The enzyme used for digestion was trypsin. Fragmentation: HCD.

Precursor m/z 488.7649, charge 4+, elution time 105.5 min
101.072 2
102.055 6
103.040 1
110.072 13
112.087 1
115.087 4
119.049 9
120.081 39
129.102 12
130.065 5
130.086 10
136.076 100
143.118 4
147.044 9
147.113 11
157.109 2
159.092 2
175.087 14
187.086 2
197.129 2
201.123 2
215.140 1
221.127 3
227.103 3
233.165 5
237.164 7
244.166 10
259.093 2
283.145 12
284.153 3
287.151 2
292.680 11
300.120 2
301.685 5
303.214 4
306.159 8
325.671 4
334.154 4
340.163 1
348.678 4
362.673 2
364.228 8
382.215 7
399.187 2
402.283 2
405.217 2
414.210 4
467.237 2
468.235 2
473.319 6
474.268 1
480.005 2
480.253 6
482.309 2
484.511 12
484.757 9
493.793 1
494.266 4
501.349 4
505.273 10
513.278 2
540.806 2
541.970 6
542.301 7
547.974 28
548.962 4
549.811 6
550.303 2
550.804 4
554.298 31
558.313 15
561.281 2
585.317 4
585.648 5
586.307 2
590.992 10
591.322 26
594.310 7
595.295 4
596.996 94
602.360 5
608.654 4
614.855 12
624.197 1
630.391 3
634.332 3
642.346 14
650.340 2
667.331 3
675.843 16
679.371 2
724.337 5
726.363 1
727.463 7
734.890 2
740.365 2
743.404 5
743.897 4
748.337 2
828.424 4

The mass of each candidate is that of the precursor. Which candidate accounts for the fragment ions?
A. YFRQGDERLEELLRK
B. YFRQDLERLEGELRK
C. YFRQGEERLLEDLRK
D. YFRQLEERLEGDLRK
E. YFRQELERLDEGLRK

Answer: E
Matched b and y ions by option: 8 for A, 11 for B, 8 for C, 10 for D and 19 for E.

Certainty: 99%
Explained peaks: 101.072 is imm Q, 102.055 is imm E, 112.087 is imm R-NH3, 120.081 is imm F, 129.102 is y1-H2O, 130.086 is y1-NH3, 136.076 is imm Y, 147.113 is y1, 237.164 is y4++, 283.145 is a2, 292.680 is y5-H2O++, 301.685 is y5++, 303.214 is y2, 362.673 is b5++, 414.210 is int. RQE, 467.237 is b3, 473.319 is y4, 484.511 is p-NH3++++, 484.757 is p-NH3++++ 13C, 493.793 is y8++, 547.974 is y13+++, 558.313 is y9++, 561.281 is int. FRQE, 595.295 is b4, 596.996 is y14+++, 602.360 is y5, 614.855 is y10++, 667.331 is b10-NH3++, 675.843 is b10++, 679.371 is y11++, 724.337 is b5, 734.890 is y12-NH3++, 740.365 is b11++, 743.404 is y12++